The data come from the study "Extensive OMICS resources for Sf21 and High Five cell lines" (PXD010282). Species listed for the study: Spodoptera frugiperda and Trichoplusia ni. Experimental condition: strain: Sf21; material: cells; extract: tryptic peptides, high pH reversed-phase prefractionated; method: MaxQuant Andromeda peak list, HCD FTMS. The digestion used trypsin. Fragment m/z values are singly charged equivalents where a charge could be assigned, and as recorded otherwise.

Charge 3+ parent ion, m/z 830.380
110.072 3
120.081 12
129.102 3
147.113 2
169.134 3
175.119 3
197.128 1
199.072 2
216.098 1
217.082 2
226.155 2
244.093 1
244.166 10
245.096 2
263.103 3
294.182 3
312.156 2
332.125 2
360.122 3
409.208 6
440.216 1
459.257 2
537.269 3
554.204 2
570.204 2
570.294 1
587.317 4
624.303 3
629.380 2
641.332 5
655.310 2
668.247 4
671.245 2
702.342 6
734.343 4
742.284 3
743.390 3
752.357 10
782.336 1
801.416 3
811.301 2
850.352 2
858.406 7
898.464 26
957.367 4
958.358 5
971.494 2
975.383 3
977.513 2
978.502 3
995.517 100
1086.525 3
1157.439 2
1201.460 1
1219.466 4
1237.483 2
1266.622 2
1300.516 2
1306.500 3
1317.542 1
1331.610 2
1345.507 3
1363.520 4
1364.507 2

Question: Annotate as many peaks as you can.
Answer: y1 +K (147.113) | y2 +P (244.166) | y4 +SQ (459.257) | y5 +Q (587.317) | y6 +D (702.342) | y7 +V (801.416) | y8 +P (898.464) | y9 +P (995.517) | b2 +QS (216.098) | b9 (975.383) | b11 +FD (1237.483) | y1-H2O (129.102) | y2-H2O (226.155) | y5-NH3 (570.294) | y9-H2O (977.513) | b2-NH3 (199.072) | b5-NH3 (570.204) | b6-NH3 (671.245) | b7-NH3 (742.284) | b9-H2O (957.367) | b9-NH3 (958.358) | b11-H2O (1219.466) | b12-H2O (1306.500) | b13-CH4SO (1317.542) | b13-H2O (1363.520) | b13-NH3 (1364.507) | internal PV-CO (169.134) | internal PV (197.128) | internal SE (217.082) | internal DQ (244.093) | internal FD (263.103) | internal PPV (294.182) | internal PVD (312.156) | internal PPVD (409.208) | internal PVDQ (440.216) | internal PPVDQ (537.269) | internal PPVDQS (624.303) | internal PVDQSQ (655.310) | Imm-H (110.072) | Imm-F (120.081)

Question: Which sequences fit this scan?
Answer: QSSM[+15.9949]HTASEFDSGLPPVDQSQPK - 99%

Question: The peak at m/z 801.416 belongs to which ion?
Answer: The signal at m/z 801.416 is annotated y7: the last 7 residues (VDQSQPK), charge 1+.

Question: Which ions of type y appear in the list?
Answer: y1, y2, y4, y5, y6, y7, y8 and y9.

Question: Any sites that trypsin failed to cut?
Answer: No missed sites.

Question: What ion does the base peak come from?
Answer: The peak at m/z 995.517 is assigned to y9, which represents the last 9 residues (PPVDQSQPK), charge 1+.